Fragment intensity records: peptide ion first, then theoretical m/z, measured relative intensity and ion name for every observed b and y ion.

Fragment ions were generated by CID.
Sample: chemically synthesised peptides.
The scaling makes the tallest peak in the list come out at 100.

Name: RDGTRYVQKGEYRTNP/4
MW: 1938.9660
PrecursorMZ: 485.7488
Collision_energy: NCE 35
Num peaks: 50
136.571 1 b2++
196.107 1 b5+++
230.114 1 y2
244.135 1 y4++
250.461 1 b6+++
272.135 4 b2
293.656 2 b5++
322.166 1 y8+++
326.170 1 b8+++
329.157 1 b3
331.161 1 y3
364.853 1 y9+++
368.868 1 b9+++
375.188 3 b6++
387.876 3 b10+++
390.188 1 y6++
418.698 1 y7++
424.722 6 b7++
430.204 1 b4
430.890 6 b11+++
452.230 1 y11+++
487.262 1 y4
504.264 1 y12+++
537.278 5 b13+++
537.946 5 y13+++
546.775 1 y9++
552.799 17 b9++
556.953 8 y14+++
570.961 2 b14+++
581.310 1 b10++
586.306 1 b5
595.296 3 y15+++
596.309 1 y10++
608.975 100 b15+++
645.831 4 b11++
650.326 7 y5
677.841 1 y11++
727.363 1 b12++
749.369 1 b6
779.368 2 y6
805.413 1 b13++
806.416 1 y13++
834.926 1 y14++
836.390 6 y7
848.437 1 b7
892.440 1 y15++
964.485 1 y8
976.496 1 b8
1092.543 1 y9
1104.591 1 b9

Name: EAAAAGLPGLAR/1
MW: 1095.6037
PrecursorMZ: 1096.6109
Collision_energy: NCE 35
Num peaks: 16
359.240 1 y3
414.198 1 b5
416.262 1 y4
471.220 3 b6
513.314 24 y5
584.304 4 b7
626.398 4 y6
681.357 2 b8
683.420 8 y7
738.378 2 b9
754.457 11 y8
825.494 8 y9
851.462 3 b10
896.531 8 y10
922.499 3 b11
967.568 100 y11

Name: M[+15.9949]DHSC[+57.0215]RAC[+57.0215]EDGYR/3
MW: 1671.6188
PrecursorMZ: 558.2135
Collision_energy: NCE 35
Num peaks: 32
175.119 4 y1
244.084 1 b4++
263.070 4 b2
320.140 1 y5++
324.099 1 b5++
338.182 1 y2
395.204 55 y3
400.129 7 b3
400.156 7 y6++
402.150 11 b6++
435.674 2 y7++
437.668 6 b7++
487.161 9 b4
510.231 29 y4
513.725 9 y8++
517.684 15 b8++
582.205 6 b9++
593.740 28 y9++
637.256 100 y10++
639.273 35 y5
639.718 35 b10++
647.191 2 b5
668.229 7 b11++
705.786 71 y11++
749.761 8 b12++
763.299 19 y12++
799.304 6 y6
803.292 1 b6
870.341 4 y7
874.329 1 b7
1026.442 1 y8
1335.451 1 b11

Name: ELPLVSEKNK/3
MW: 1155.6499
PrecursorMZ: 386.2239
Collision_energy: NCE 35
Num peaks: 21
131.081 1 y2++
147.113 1 y1
195.129 1 y3++
243.134 2 b2
261.156 1 y2
303.166 68 y5++
340.187 1 b3
352.701 22 y6++
389.251 1 y3
409.243 16 y7++
448.758 2 b8++
453.271 1 b4
457.769 100 y8++
514.311 1 y9++
518.293 1 y4
552.339 1 b5
605.325 1 y5
639.371 1 b6
704.394 1 y6
768.414 1 b7
896.509 1 b8

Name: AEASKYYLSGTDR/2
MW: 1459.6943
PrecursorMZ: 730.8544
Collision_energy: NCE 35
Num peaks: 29
272.124 2 b3
290.146 1 y2
325.661 1 b6++
359.156 6 b4
391.194 1 y3
406.201 1 y7++
407.193 1 b7++
448.215 12 y4
487.251 8 b5
507.251 1 b9++
535.247 32 y5
551.780 9 y9++
586.285 1 b11++
595.296 14 y10++
630.815 49 y11++
648.331 24 y6
650.314 21 b6
695.336 5 y12++
811.394 61 y7
813.378 10 b7
926.462 14 b8
974.458 100 y8
1013.494 6 b9
1070.515 1 b10
1102.553 10 y9
1171.563 1 b11
1189.585 8 y10
1260.622 5 y11
1286.590 9 b12

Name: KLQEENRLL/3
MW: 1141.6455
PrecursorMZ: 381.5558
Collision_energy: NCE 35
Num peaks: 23
132.102 12 y1
185.626 2 b3++
201.147 1 y3++
242.186 13 b2
245.186 7 y2
250.147 5 b4++
258.169 6 y4++
314.669 25 b5++
322.690 9 y5++
370.245 100 b3
371.690 10 b6++
387.211 6 y6++
401.287 12 y3
449.741 23 b7++
451.241 8 y7++
499.287 15 b4
506.283 96 b8++
507.783 14 y8++
515.330 64 y4
628.330 4 b5
644.373 4 y5
742.373 1 b6
773.415 1 y6

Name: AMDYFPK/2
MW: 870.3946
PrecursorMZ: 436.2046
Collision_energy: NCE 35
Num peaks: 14
147.113 1 y1
203.085 18 b2
244.166 4 y2
277.652 1 y4++
318.112 6 b3
335.166 1 y5++
391.234 3 y3
400.686 6 y6++
481.175 1 b4
554.297 9 y4
628.244 4 b5
669.324 100 y5
725.296 1 b6
800.365 3 y6

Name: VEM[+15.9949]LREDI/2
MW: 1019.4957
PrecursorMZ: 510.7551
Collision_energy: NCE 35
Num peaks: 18
229.118 39 b2
247.129 8 y2
323.173 1 b5++
323.182 1 y5++
376.154 20 b3
376.171 20 y3
387.694 3 b6++
396.700 17 y6++
445.208 100 b7++
461.221 24 y7++
489.238 11 b4
532.273 27 y4
645.339 58 b5
645.357 58 y5
774.381 17 b6
792.392 100 y6
889.408 27 b7
921.435 11 y7

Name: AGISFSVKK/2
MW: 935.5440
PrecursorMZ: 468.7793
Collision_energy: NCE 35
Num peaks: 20
147.113 5 y1
231.158 1 y4++
242.150 7 b3
275.208 5 y2
304.692 1 y5++
329.182 7 b4
348.208 7 y6++
374.276 4 y3
395.727 4 b8++
404.750 48 y7++
433.261 48 y8++
461.308 17 y4
476.250 1 b5
563.282 1 b6
608.377 34 y5
662.351 4 b7
695.409 100 y6
790.446 4 b8
808.493 10 y7
865.514 2 y8

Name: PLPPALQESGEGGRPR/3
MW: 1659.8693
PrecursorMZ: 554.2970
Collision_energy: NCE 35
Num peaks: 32
175.119 1 y1
211.144 5 b2
243.151 1 y4++
271.662 1 y5++
272.172 1 y2
308.197 1 b3
336.183 1 y6++
364.694 1 y7++
405.250 1 b4
408.210 2 y8++
428.273 1 y3
472.731 1 y9++
476.287 1 b5
536.760 4 y10++
542.316 3 y5
589.371 1 b6
593.302 1 y11++
628.821 1 y12++
671.358 1 y6
677.347 6 y13++
695.360 1 b14++
717.429 11 b7
725.873 100 y14++
743.886 1 b15++
782.416 2 y15++
815.412 1 y8
846.472 1 b8
933.504 1 b9
944.454 1 y9
990.525 1 b10
1119.568 1 b11
1176.589 1 b12

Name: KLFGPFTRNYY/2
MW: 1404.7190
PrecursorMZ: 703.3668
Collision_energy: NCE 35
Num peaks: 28
242.186 7 b2
272.168 1 b5++
345.145 4 y2
389.255 11 b3
396.226 1 b7++
432.206 1 y6++
446.276 9 b4
459.187 1 y3
474.277 2 b8++
480.732 8 y7++
509.243 6 y8++
531.298 12 b9++
543.329 1 b5
582.777 7 y9++
612.830 70 b10++
615.289 10 y4
639.319 9 y10++
690.397 5 b6
716.336 11 y5
791.445 4 b7
863.405 3 y6
947.546 7 b8
960.457 54 y7
1017.479 78 y8
1061.589 4 b9
1164.547 100 y9
1224.652 1 b10
1277.631 38 y10

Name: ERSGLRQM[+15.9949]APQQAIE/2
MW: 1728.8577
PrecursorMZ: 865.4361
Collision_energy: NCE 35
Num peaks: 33
261.145 1 y2
286.151 3 b2
332.182 1 y3
373.183 1 b3
414.228 1 b7++
430.204 2 b4
460.240 2 y4
487.745 1 b8++
523.264 1 b9++
543.289 1 b5
588.299 1 y5
594.296 1 y10++
635.820 5 b11++
679.348 1 y12++
685.352 22 y6
699.390 11 b6
722.864 1 y13++
735.368 17 b13++
756.389 10 y7
791.910 44 b14++
800.915 100 y14++
827.448 6 b7
903.424 1 y8
974.484 2 b8
1031.483 2 y9
1045.521 4 b9
1142.573 1 b10
1187.584 2 y10
1270.632 1 b11
1300.668 1 y11
1357.689 2 y12
1398.691 1 b12
1444.721 5 y13